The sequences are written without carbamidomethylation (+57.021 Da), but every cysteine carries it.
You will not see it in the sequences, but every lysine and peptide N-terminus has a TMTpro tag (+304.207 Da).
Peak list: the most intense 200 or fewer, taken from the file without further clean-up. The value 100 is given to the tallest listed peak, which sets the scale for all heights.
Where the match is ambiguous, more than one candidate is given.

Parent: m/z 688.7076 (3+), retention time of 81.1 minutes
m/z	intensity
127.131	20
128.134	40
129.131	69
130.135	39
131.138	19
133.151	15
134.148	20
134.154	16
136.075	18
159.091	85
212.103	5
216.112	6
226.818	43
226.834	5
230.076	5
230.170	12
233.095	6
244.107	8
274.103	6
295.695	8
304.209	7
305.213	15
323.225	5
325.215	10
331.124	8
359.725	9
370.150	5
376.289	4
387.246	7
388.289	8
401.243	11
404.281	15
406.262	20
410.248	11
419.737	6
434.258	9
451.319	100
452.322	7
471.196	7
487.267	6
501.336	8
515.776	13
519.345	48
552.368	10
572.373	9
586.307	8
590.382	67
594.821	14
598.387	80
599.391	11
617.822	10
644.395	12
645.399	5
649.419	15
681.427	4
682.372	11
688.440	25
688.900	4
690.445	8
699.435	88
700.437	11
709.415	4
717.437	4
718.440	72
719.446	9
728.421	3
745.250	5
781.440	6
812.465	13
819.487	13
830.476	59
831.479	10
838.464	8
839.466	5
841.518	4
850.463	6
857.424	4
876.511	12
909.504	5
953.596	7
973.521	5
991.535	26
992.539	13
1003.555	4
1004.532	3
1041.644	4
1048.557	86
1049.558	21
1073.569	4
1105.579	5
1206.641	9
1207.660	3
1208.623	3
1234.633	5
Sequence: TLAQTGN(deam)GWMTFK
Probability correct: 99%
Lower-ranked matches: nothing close
Mods: deamidation on N7
Formula: C81[13C]14H148N18[15N]4O26S
Calculated monoisotopic mass: 2063.1007 Da
Mass error: +0.1 ppm
Backbone bonds with an ion: 12 of 12
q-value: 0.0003
Source protein: Ribonucleoside-diphosphate reductase (nrdA, Q6MLM3)
Residues: 397-409
Organism: Bdellovibrio bacteriovorus
Annotation:
* 127.131 = reporter
* 128.134 = reporter
* 129.131 = reporter
* 130.135 = reporter
* 131.138 = reporter
* 133.151 = reporter
* 134.148 = reporter
* 134.154 = reporter
* 159.091 = W immonium
* 216.112 = internal GW-CO
* 230.076 = internal GN(deam)G
* 233.095 = internal MT
* 244.107 = internal GW
* 274.103 = internal TGN(deam)
* 305.213 = intact tag
* 331.124 = internal TGN(deam)G
* 406.262 = b1+
* 451.319 = y1+
* 452.322 = y1+ isotope
* 501.336 = b2-H2O+
* 519.345 = b2+
* 572.373 = b3-H2O+
* 590.382 = b3+
* 598.387 = y2+
* 599.391 = y2+ isotope
* 681.427 = y3-H2O+
* 690.445 = a4+
* 699.435 = y3+
* 700.437 = y3+ isotope
* 718.440 = b4+
* 719.446 = b4+ isotope
* 812.465 = y4-H2O+
* 819.487 = b5+
* 830.476 = y4+
* 831.479 = y4+ isotope
* 876.511 = b6+
* 973.521 = b7-H2O+
* 991.535 = b7+
* 992.539 = b7+ isotope
* 1048.557 = b8+
* 1049.558 = b8+ isotope
* 1073.569 = y6+
* 1206.641 = a9+
* 1234.633 = b9+

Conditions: Digestion was done with trypsin. Acquired on Orbitrap Fusion Lumos.